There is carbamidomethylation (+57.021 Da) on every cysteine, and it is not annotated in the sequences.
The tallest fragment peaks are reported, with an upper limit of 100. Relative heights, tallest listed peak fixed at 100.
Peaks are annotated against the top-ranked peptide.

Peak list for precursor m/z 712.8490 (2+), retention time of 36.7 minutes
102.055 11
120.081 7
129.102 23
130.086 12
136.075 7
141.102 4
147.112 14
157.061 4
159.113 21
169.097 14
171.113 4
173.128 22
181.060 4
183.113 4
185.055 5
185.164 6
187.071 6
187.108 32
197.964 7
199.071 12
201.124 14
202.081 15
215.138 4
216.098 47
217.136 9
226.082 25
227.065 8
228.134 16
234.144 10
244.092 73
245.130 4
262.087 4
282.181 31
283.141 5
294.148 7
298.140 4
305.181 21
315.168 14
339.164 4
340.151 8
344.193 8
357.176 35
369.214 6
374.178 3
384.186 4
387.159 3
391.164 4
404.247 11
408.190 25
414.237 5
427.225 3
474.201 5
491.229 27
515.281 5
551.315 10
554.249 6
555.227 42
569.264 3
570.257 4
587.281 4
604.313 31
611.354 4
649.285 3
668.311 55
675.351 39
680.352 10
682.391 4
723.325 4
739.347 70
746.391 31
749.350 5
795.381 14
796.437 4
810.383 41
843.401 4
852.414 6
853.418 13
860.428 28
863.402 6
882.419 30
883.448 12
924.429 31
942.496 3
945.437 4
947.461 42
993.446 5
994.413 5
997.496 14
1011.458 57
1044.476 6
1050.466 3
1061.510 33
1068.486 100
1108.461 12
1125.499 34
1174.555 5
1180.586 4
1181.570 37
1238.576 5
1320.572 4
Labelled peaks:
m/z 147.112: y1
m/z 294.148: y2
m/z 408.190: y3
m/z 555.227: y4
m/z 668.311: y5
m/z 739.347: y6
m/z 810.383: y7
m/z 924.429: y8
m/z 1011.458: y9
m/z 1125.499: y10
m/z 1238.576: y11
m/z 187.108: b2
m/z 414.237: b4
m/z 129.102: y1-H2O
m/z 130.086: y1-NH3
m/z 344.193: y3-CH4SO
m/z 391.164: y3-NH3
m/z 491.229: y4-CH4SO
m/z 604.313: y5-CH4SO
m/z 675.351: y6-CH4SO
m/z 860.428: y8-CH4SO
m/z 947.461: y9-CH4SO
m/z 993.446: y9-H2O
m/z 554.249: y10-H2O++
m/z 169.097: b2-H2O
m/z 282.181: b3-H2O
m/z 159.113: a2
m/z 315.168: int. SLN
m/z 387.159: int. NSNA
Candidates:
#1 VSLNSNAALM[Oxidation]NM[Oxidation]K (near certain)
PTMs: oxidation on M10 and oxidation on M12 | Elemental formula: C57H101N17O21S2 | Calculated mass: 1423.6799 Da | Mass error: +2.5 ppm | Share of listed intensity explained: 46% | From protein: peptidylprolyl isomerase (SMACR_06278, A0A8S9A301) | Protein positions: 274-286 | Protein's organism: Sordaria macrospora | Order not shown by the fragments: V1-S2
Looks chimeric with: NELGESDEFVASK/2 at m/z 712.83, with y2 234.144, b2 244.092, y3 305.181, b3 357.176, y4 404.247, y5 551.315, y8 882.419, y10 1068.486, y11 1181.570

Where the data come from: This sample is of Sordaria macrospora origin. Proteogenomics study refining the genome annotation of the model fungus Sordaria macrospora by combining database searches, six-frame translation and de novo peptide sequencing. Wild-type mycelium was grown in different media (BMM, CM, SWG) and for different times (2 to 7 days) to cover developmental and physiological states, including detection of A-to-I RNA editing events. Conditions of this sample: strain: R19027 (wild type); genotype: wild type; genome: PRJNA391581; material: mycelium; time: 7 days; medium: BMM liquid medium; method: trypsin digestion, pH 8. Digestion enzyme: trypsin.